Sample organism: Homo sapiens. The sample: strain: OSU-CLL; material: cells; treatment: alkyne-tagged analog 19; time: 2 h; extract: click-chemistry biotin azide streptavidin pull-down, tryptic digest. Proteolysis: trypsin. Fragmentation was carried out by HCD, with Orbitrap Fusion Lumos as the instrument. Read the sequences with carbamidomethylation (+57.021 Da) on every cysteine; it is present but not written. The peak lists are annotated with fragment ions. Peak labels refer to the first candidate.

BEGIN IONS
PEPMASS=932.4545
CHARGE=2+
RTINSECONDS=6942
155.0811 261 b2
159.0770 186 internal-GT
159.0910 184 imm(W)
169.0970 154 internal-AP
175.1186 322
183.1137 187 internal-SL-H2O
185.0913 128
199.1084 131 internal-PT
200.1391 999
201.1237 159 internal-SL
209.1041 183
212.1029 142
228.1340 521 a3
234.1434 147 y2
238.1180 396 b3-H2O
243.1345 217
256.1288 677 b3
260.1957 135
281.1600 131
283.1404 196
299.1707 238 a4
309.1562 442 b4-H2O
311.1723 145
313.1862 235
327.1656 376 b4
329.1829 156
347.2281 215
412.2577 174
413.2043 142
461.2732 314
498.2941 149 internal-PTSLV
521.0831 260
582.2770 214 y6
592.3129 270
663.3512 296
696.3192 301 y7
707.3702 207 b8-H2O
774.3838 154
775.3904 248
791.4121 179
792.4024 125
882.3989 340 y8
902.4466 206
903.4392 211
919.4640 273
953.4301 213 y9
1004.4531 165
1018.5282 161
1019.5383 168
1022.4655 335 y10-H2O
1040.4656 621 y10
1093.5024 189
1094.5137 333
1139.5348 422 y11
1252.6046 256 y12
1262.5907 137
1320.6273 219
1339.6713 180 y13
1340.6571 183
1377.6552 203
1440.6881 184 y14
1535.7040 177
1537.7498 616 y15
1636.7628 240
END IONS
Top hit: PGTAPTSLVSAWNSSSSSK (prob. 99%)
Chemical formula: C79H126N22O30
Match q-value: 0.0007
Organism: Homo sapiens
Neutral mass: 1862.894 Da
Order taken from the database: P1-G2, S18-K19